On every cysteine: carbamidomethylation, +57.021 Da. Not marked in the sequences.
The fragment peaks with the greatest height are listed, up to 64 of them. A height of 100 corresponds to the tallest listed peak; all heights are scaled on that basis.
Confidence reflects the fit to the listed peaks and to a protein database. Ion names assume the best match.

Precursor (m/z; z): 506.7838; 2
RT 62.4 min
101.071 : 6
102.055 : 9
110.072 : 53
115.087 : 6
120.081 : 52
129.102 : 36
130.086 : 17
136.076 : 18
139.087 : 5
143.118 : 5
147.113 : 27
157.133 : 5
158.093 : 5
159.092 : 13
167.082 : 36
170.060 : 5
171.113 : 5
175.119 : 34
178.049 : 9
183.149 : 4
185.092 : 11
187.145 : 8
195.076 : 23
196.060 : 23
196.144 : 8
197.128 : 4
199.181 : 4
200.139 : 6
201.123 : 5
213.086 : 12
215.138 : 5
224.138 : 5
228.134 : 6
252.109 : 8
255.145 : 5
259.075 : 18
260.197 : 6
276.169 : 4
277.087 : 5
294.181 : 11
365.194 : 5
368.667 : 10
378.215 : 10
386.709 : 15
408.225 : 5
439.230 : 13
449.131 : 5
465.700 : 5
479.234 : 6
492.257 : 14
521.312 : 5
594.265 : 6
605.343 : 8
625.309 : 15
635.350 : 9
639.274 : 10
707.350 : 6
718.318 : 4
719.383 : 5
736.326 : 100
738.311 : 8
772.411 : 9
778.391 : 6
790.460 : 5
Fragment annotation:
| m/z | ion |
|---|---|
| 110.072 | imm H |
| 120.081 | imm F |
| 129.102 | y1-H2O |
| 130.086 | y1-NH3 |
| 147.113 | y1 |
| 276.169 | y2-H2O |
| 294.181 | y2 |
| 365.194 | internal-HNL |
| 378.215 | b3 |
| 386.709 | y6++ |
| 408.225 | y3 |
| 479.234 | internal-HNLN |
| 492.257 | b4 |
| 521.312 | y4 |
| 605.343 | b5 |
| 635.350 | y5 |
| 719.383 | b6 |
| 772.411 | y6 |
Best match: [Formyl]-LVHNLNFK
Assignment confidence: 85%
Not ruled out: none close
Theoretical neutral mass: 1011.5502 Da
Matched intensity: 36%
Cleavages seen: 6 of 7
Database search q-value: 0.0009
Source protein: N-sulphoglucosamine sulphohydrolase (SGSH, P51688)
Taxon: Homo sapiens
Order not shown by the fragments: L1-V2

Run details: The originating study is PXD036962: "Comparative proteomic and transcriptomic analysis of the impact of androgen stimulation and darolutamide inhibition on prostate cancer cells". Species of origin: Homo sapiens. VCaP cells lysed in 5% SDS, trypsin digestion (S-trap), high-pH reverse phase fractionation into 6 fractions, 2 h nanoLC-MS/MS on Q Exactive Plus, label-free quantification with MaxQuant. Sample conditions: strain: VCaP; material: prostate cancer cell line. Proteins were proteolysed with trypsin. How were the spectra acquired? On Q Exactive Plus, using HCD.